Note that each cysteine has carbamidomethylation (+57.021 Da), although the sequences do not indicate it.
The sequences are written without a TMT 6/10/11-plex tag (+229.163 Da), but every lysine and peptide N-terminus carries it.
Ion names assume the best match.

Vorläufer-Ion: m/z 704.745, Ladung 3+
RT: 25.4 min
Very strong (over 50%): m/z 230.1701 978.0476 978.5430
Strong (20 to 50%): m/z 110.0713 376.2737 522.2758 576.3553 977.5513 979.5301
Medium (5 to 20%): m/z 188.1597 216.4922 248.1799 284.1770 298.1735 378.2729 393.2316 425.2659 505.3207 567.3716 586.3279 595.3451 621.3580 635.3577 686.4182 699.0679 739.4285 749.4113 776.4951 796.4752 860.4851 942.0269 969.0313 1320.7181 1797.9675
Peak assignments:
mz,ion
230.17,tag ion
376.27,y(1)
393.23,b(1)
505.32,y(2)
522.28,b(2)
567.37,y(6)^2
576.36,y(3)
635.36,b(3)
699.07,precursor-17^3
739.43,y(9)^2
749.41,b(4)
860.49,y(11)^2
Possible peptides:
1. YELNTETVKAEK (confident, 99%)
Modifications: only the fixed ones
Bond coverage: 8 of 11
Protein: Myocilin (MYOC, Q99972)
Protein positions: 347-358
Neutral mass: 2111.213 Da
Order not fixed by the main ion series: T5-E6, T7-K9

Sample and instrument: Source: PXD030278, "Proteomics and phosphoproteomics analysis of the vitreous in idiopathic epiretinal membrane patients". In terms of species, the sample is from Homo sapiens. Experimental condition: material: vitreous humor. Enzyme: trypsin. Fragmentation by HCD; spectra measured on Orbitrap Exploris 480.